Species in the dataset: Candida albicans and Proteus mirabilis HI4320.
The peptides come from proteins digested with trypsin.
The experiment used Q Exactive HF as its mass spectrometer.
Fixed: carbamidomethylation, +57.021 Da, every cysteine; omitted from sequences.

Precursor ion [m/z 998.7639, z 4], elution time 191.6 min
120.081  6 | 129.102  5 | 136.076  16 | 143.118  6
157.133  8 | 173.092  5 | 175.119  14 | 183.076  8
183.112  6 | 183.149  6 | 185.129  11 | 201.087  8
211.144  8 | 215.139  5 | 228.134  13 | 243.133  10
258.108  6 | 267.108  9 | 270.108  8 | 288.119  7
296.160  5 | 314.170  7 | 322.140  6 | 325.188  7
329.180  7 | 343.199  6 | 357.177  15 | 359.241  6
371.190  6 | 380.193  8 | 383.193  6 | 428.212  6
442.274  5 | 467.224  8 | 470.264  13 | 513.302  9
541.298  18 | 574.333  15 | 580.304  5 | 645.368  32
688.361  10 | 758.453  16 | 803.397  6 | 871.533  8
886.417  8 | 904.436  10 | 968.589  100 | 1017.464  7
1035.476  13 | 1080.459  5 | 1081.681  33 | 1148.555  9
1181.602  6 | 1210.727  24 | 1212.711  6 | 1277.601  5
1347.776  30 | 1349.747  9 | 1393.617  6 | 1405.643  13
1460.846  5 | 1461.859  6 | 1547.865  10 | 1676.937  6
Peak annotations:
ion	m/z
y1	175.119
y3	359.241
y5	574.333
y6	645.368
y7	758.453
y8	871.533
y9	968.589
y10	1081.681
y11	1210.727
y12	1347.776
y13	1460.846
y14	1547.865
y15	1676.937
b3	228.134
b4	357.177
b5	470.264
b6	541.298
b7	688.361
b8	803.397
b9	904.436
b10	1035.476
b11	1148.555
b12	1277.601
b14	1405.643
y4-H2O	442.274
b9-H2O	886.417
b10-H2O	1017.464
a4	329.180
a6	513.302
int(LA-CO)	157.133
int(EA-CO)	173.092
int(EA-H2O)	183.076
int(LP-CO)	183.149
int(LA)	185.129
int(EA)	201.087
int(LP)	211.144
int(TI)	215.139
int(EL)	243.133
int(EAG)	258.108
int(HE)	267.108
int(AES-H2O)	270.108
int(AES)	288.119
int(ELA-H2O)	296.160
int(ELA)	314.170
int(SAY)	322.140
int(IEAG)	371.190
int(LHE)	380.193
int(ESLH)	467.224
imm(F)	120.081
imm(Y)	136.076
y13 isotope	1461.859
Proposed peptide: AGVELAFDTMIEAGIIAESAYYESLHELPLIANTIAR
Confidence: almost certain
Mods: none
Error: -0.6 ppm
Matched intensity: 89%
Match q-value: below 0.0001
Organism: Proteus mirabilis
Neutral mass: 3991.026 Da
Stretches of unproven order: A1-V3, A13-G14, I15-Y22, N33-T34, I35-A36